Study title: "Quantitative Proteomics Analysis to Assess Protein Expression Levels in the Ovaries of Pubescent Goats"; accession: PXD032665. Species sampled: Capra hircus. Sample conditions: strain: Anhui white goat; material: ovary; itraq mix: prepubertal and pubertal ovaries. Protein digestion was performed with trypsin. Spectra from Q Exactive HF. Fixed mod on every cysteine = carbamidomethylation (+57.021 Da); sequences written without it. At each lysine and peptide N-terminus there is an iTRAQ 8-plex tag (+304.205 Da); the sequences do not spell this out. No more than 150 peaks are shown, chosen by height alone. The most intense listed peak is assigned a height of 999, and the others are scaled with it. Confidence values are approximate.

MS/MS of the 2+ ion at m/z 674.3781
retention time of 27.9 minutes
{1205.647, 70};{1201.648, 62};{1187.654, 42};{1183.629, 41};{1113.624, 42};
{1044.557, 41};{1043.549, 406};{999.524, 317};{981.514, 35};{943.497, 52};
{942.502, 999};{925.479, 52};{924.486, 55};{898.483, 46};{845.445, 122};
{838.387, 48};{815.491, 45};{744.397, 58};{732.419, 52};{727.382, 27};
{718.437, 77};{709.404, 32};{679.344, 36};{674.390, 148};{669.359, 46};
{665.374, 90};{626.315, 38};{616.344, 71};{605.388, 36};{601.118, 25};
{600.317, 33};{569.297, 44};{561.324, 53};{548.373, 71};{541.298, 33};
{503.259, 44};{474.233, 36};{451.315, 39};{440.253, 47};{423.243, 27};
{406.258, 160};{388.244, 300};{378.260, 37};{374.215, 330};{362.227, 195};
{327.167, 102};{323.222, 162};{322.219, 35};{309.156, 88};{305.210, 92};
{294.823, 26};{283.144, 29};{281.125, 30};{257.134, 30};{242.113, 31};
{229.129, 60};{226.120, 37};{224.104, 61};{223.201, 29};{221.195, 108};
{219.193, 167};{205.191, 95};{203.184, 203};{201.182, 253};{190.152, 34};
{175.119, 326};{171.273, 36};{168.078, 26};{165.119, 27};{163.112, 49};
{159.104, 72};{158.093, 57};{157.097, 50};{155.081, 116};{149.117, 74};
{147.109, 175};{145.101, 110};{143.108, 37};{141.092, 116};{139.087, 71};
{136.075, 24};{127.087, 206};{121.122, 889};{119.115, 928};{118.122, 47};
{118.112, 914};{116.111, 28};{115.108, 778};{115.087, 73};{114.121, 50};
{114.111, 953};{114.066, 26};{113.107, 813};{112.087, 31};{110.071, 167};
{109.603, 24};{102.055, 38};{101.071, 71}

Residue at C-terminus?
Arginine (R).

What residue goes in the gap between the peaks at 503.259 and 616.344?
For a gap of 113.085, the match is leucine or isoleucine (L/I), with residue mass 113.084.

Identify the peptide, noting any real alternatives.
TPTQLEGAAR
ID confidence: confident

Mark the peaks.
imm(Q) (101.071) | imm(E) (102.055) | imm(R-NH3) (112.087) | reporter ion (113.107) | reporter ion (114.111) | reporter ion (114.121) | reporter ion (115.108) | reporter ion (116.111) | reporter ion (118.112) | reporter ion (118.122) | reporter ion (119.115) | reporter ion (121.122) | y1-NH3 (158.093) | y1 (175.119) | y2-NH3 (229.129) | tag ion (305.210) | PTQ-H2O internal (309.156) | PTQ internal (327.167) | y4 (374.215) | a1 (378.260) | b1 (406.258) | PTQL internal (440.253) | y5 (503.259) | PTQLE internal (569.297) | y6 (616.344) | PTQLEG internal (626.315) | p-H2O++ (665.374) | y7-NH3 (727.382) | b4 (732.419) | y7 (744.397) | y8 (845.445) | y9-H2O (924.486) | y9 (942.502) | y9 isotope (943.497)

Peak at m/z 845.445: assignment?
m/z 845.445 is due to y8, that is, the last 8 residues (TQLEGAAR), charge 1+.